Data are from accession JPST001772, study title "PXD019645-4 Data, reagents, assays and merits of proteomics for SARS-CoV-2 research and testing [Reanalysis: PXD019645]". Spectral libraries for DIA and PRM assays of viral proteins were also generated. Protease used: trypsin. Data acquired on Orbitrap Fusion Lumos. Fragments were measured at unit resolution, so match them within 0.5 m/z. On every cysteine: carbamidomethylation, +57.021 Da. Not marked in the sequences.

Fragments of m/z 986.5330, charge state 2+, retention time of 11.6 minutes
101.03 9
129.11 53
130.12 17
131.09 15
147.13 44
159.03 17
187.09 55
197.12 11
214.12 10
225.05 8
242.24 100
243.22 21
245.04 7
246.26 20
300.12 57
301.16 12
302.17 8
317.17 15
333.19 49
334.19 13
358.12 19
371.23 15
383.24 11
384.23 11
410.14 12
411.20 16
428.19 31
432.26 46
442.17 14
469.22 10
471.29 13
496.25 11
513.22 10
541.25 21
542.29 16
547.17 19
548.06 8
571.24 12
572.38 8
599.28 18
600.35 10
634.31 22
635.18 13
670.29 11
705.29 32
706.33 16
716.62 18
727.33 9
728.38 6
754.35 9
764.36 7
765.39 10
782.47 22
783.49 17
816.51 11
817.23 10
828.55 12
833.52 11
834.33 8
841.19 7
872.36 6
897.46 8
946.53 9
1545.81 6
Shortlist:
1) GELQLKLDELQASDVSVK (high)
Mods: none
Elemental formula: C85H146N22O31
Explained intensity: 54%
Bond coverage: 15 of 17
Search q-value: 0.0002
Fragment ions: 129.11 -> y1-18, 147.13 -> y1, 159.03 -> a2, 187.09 -> b2, 246.26 -> y2, 300.12 -> b3, 333.19 -> y3, 410.14 -> b4-18, 411.20 -> b4-17, 428.19 -> b4, 432.26 -> y4, 513.22 -> a5, 541.25 -> b5, 547.17 -> y5, 548.06 -> y5 isotope, 634.31 -> y6, 705.29 -> y7, 706.33 -> y7 isotope, 716.62 -> y13^2+, 764.36 -> b7-18, 765.39 -> b7-17, 782.47 -> b7, 833.52 -> y8, 834.33 -> y8 isotope, 897.46 -> b8, 946.53 -> y9